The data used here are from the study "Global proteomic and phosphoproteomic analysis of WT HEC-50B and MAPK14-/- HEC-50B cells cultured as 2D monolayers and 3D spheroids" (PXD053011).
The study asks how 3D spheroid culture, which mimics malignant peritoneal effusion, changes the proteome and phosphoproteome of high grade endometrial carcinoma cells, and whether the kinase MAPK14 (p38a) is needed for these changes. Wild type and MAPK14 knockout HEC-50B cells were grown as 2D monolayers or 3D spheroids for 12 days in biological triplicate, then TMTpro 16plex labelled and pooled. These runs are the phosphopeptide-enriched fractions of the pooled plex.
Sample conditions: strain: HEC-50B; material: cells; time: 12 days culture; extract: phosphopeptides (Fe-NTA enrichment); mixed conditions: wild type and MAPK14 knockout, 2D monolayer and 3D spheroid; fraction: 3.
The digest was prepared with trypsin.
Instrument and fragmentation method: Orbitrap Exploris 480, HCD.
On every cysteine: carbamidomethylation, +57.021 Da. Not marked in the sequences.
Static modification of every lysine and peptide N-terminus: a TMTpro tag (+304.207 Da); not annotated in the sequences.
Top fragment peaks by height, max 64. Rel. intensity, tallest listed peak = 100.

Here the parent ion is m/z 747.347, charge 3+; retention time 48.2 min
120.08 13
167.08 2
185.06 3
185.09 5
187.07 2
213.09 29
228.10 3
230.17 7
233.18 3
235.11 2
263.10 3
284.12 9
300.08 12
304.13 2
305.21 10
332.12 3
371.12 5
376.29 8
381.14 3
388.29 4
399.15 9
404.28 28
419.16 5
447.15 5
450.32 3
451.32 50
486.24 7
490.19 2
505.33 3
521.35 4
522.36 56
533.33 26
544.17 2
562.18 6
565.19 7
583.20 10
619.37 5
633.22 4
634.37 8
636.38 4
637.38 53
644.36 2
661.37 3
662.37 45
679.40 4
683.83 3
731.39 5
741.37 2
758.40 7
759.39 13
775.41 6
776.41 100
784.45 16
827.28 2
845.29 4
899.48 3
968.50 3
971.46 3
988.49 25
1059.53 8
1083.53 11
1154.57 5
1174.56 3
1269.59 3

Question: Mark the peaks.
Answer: 451.32 [y1], 522.36 [y2], 637.38 [y3], 784.45 [y4], 899.48 [y5], 404.28 [b1], 533.33 [b2], 662.37 [b3], 776.41 [b4], 988.49 [b6], 1059.53 [b7], 1174.56 [b8], 619.37 [y3-H2O], 968.50 [y6-H3PO4], 1083.53 [y7-H3PO4], 1154.57 [y8-H3PO4], 1269.59 [y9-H3PO4], 683.83 [y10-H3PO4^2], 644.36 [b3-H2O], 758.40 [b4-H2O], 759.39 [b4-NH3], 971.46 [b6-NH3], 376.29 [a1], 505.33 [a2], 634.37 [a3], 185.09 [internal-PD-CO], 187.07 [internal-DA], 213.09 [internal-PD], 235.11 [internal-DF-CO], 263.10 [internal-DF], 284.12 [internal-PDA], 399.15 [internal-PDAD], 120.08 [F immonium], 305.21 [tag ion]

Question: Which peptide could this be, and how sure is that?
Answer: VEENPDADS(ph)DFDAK (very high, 99%)

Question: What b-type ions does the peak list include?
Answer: b1, b2, b3, b4, b6, b7 and b8.